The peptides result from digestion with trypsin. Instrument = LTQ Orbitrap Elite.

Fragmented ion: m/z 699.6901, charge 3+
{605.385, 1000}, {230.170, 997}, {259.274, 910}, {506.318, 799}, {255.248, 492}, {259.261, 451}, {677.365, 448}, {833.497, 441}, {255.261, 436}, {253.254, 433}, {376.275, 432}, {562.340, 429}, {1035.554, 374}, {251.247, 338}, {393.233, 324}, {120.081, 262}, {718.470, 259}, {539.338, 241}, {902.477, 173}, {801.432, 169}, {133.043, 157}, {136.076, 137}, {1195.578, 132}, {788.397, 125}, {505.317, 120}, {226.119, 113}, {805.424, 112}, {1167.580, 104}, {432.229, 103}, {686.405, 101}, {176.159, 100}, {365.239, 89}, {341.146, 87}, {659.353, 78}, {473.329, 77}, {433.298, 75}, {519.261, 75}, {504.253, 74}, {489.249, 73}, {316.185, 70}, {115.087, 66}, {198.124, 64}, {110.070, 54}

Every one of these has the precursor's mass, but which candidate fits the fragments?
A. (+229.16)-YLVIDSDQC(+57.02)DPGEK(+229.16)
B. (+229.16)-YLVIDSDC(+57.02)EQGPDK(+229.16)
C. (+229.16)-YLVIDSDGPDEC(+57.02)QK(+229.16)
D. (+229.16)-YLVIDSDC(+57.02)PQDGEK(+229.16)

Best fit: D

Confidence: 99%
Annotated peaks: {"C(cam) immonium": 133.043, "Y immonium": 136.076, "int(PQ-CO)": 198.124, "int(PQ)": 226.119, "whole tag": 230.170, "int(PQD)": 341.146, "a1": 365.239, "y1": 376.275, "b1": 393.233, "y2": 505.317, "b2": 506.318, "y3": 562.340, "b3": 605.385, "y4-H2O": 659.353, "y4": 677.365, "b4": 718.470, "y5-NH3": 788.397, "y5": 805.424, "b5": 833.497, "y6": 902.477, "b7": 1035.554, "b8": 1195.578}